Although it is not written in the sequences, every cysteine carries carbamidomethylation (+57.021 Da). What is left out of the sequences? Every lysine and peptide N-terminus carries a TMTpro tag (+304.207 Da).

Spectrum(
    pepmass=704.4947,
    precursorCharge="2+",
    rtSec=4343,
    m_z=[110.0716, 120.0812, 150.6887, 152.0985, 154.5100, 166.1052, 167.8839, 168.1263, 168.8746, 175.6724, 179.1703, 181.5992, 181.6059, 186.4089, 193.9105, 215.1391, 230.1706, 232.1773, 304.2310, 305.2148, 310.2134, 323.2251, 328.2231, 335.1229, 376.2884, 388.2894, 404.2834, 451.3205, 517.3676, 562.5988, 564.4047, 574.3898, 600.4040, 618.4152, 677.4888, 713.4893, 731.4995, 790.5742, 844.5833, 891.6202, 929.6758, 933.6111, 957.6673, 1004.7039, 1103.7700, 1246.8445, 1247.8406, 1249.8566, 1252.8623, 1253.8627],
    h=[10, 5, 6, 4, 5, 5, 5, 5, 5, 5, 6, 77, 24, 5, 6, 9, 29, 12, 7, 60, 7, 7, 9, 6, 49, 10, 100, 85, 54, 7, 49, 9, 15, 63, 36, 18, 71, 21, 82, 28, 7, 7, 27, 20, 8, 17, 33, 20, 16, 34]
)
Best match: VLTLLIK (prob. 0.98)
Elemental formula: C55[13C]14H124N10[15N]4O15
Error: +1.9 ppm
Share of listed intensity explained: 67%
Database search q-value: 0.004
Measured neutral mass: 1406.975 Da
Specificity: one end was not made by the enzyme
Stretches of unproven order: none
Ions assigned:
404.2834 → b1+
451.3205 → y1+
844.5833 → b5+
731.4995 → b4+
618.4152 → b3+
305.2148 → tag ion
517.3676 → b2+
376.2884 → a1+
564.4047 → y2+
677.4888 → y3+
891.6202 → y5+
957.6673 → b6+
790.5742 → y4+
1004.7039 → y6+
713.4893 → b4-H2O+
600.4040 → b3-H2O+
215.1391 → LT internal
328.2231 → LTL internal
929.6758 → a6+
310.2134 → LTL-H2O internal

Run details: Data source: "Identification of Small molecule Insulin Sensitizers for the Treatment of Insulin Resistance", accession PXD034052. The specimen is from Mus musculus. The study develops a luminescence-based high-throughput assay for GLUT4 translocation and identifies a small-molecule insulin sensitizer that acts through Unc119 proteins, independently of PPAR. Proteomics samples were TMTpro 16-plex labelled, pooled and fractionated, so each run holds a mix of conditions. Reduction, alkylation, SP3 cleanup, trypsin/Lys-C digestion, TMTpro-16plex labelling, pooling, basic pH reverse-phase fractionation (24 fractions, 12 analysed), stage-tip desalting, LC-MS/MS on Orbitrap Eclipse. The sample: multiplex: pooled TMTpro-16plex channels of mixed experimental conditions. The protease used was trypsin. Instrument and fragmentation method: Orbitrap Eclipse, HCD.